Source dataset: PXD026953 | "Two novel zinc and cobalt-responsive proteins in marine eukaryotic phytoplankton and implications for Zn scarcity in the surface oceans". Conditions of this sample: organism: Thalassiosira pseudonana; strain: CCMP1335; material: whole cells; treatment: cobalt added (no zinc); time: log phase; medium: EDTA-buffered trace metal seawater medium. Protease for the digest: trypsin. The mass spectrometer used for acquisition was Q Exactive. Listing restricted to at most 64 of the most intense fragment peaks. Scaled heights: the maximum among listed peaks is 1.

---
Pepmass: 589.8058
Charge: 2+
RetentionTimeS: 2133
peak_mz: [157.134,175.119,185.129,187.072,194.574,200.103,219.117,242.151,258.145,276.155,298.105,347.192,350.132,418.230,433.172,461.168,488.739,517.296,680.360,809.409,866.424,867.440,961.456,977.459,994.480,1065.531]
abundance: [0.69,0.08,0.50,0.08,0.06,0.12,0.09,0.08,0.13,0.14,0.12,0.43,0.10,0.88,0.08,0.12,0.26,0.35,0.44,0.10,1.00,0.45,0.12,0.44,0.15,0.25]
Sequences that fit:
  LAQGEYVAAEK (confidence 0.99)
Theoretical neutral mass: 1177.5979 Da; Precursor mass error: -0.7 ppm; Explained intensity: 85%; Cleavages seen: 9 of 10; Measured neutral mass: 1177.597 Da; Residues whose order the peaks leave open: E10-K11
Assignments: 276.155 (y2 +EK); 347.192 (y3 +A); 418.230 (y4 +A); 517.296 (y5 +V); 680.360 (y6 +Y); 809.409 (y7 +E); 866.424 (y8 +G); 994.480 (y9 +Q); 1065.531 (y10 +A); 185.129 (b2 +LA); 258.145 (y2-H2O); 977.459 (y9-NH3); 488.739 (y9-H2O++); 157.134 (a2); 187.072 (int GE); 200.103 (int AQ); 242.151 (int VAA); 350.132 (int GEY)